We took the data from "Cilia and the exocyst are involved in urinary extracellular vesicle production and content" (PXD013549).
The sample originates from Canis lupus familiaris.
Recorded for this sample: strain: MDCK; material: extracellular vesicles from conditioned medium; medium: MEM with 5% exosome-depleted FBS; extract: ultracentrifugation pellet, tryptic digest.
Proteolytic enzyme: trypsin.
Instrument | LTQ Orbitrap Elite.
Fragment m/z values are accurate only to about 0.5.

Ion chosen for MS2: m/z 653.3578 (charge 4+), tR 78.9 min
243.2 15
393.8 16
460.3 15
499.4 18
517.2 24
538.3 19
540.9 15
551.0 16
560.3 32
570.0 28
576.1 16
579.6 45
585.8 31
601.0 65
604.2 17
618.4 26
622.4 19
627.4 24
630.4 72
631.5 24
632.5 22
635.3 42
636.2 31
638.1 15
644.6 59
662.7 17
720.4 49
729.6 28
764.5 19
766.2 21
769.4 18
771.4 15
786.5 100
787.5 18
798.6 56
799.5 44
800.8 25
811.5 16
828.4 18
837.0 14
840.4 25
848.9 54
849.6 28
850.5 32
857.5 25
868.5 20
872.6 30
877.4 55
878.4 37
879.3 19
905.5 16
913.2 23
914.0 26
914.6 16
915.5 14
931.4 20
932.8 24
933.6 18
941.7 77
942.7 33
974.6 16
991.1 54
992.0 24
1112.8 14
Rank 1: IVSRPEELREDDVGTGAGVLEIKK (confidence 99%)
Precursor mass error: -0.1 ppm; Matched intensity: 45%; Bonds covered: 11 of 23; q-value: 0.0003; Protein: T-complex protein 1 subunit gamma (CCT3, A0A8C0T730); Protein positions: 331-354; Organism: Canis lupus; Precursor neutral mass: 2609.402 Da
Assigned peaks: {"y7²⁺": 393.8, "y4": 517.2, "b9²⁺": 540.9, "y17³⁺": 601.0, "y5": 630.4, "y5 isotope": 631.5, "b12²⁺": 720.4, "y6": 729.6, "y15²⁺": 766.2, "y21³⁺": 771.4, "y7": 786.5, "y7 isotope": 787.5, "b14²⁺": 798.6, "b7": 811.5, "b15²⁺": 848.9, "y8": 857.5, "b16-H2O²⁺": 868.5, "b16²⁺": 877.4, "b17²⁺": 913.2, "y9": 914.6, "b18²⁺": 941.7, "b19²⁺": 991.1}